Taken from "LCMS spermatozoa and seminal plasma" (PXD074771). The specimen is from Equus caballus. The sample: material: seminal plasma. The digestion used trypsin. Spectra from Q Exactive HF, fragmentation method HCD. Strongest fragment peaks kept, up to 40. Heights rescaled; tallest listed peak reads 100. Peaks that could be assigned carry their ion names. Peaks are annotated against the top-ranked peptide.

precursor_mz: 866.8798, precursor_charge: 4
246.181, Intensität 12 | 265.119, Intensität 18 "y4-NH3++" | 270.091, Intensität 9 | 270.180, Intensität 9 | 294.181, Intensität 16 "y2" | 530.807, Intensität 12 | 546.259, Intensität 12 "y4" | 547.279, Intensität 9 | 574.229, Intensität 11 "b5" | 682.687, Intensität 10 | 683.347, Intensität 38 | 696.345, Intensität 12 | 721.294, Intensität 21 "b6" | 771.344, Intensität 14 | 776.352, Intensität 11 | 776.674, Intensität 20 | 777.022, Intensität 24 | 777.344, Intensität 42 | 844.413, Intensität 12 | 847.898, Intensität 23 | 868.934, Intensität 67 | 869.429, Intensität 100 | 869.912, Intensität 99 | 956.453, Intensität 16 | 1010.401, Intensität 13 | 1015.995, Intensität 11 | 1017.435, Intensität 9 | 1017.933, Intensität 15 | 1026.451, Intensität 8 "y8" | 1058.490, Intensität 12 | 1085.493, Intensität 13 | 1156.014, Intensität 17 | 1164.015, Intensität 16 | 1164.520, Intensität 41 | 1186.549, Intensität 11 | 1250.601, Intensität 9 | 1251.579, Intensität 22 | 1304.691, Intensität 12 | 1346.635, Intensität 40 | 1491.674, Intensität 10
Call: C[Carbamidomethyl]GENLFMSSIPN[Deamidated]SWSDAIQNWHDEVHDFK
Reliability: 25%
Other contenders: C[Carbamidomethyl]GENLFMSSIPNSWSDAIQN[Deamidated]WHDEVHDFK (confidence 20%); C[Carbamidomethyl]GENLFMSSIPNSWSDAIQ[Deamidated]NWHDEVHDFK (confidence 10%)
The fragments leave the site open.